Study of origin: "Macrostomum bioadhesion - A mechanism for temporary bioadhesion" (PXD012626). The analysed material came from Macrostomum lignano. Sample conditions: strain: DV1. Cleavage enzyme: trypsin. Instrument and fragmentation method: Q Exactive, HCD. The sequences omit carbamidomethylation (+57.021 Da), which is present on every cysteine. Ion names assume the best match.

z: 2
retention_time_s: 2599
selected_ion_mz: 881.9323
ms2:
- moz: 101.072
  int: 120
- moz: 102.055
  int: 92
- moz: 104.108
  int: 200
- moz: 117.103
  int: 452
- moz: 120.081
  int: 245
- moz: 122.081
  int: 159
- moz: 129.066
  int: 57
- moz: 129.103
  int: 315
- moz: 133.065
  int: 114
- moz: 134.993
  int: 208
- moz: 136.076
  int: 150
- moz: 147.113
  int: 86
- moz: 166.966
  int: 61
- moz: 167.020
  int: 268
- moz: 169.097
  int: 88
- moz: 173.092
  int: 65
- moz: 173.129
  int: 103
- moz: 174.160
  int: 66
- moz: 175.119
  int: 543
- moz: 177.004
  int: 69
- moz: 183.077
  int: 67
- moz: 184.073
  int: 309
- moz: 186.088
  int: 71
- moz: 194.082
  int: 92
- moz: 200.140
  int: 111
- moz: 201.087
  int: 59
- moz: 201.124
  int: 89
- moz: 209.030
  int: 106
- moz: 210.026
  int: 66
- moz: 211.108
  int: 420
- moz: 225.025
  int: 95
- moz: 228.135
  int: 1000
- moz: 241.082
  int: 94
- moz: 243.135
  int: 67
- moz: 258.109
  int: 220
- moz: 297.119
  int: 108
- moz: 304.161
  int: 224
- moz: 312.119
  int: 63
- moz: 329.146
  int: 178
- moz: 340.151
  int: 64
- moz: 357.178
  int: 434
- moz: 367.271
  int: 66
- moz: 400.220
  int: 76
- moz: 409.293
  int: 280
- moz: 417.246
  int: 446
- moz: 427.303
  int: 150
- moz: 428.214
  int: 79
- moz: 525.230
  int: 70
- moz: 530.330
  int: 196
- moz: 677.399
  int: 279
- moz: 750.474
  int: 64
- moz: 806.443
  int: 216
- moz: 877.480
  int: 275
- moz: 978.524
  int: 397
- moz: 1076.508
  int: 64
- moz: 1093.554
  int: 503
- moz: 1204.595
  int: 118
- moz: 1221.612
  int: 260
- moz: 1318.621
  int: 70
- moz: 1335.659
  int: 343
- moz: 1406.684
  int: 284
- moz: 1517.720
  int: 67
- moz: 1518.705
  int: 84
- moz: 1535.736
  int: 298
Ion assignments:
228.135  b2
175.119  y1
1093.554  y9
417.246  y3
357.178  b3
211.108  b2-NH3
978.524  y8
1335.659  y11
1535.736  y13
1406.684  y12
677.399  y5
877.480  y7
1221.612  y10
120.081  Imm-F
304.161  y2
258.109  int. QE
806.443  y6
530.330  y4
329.146  int. QEA
101.072  Imm-Q
1204.595  y10-NH3
200.140  a2
102.055  Imm-E
1518.705  y13-NH3
428.214  b4
400.220  y3-NH3
186.088  int. AN
525.230  b5-NH3
1318.621  y11-NH3
183.077  int. EA-H2O
1517.720  y13-H2O
243.135  int. LE
173.092  int. TA
340.151  b3-NH3
201.087  int. EA
Interpretation: VQEANQDTAEFILER
ID confidence: 99%
Modified residues: none
Chemical formula: C75H119N21O28
Precursor mass error: -1.9 ppm
Protein match: DLH domain-containing protein (A0A1I8J6U1)
Position in protein: 239-253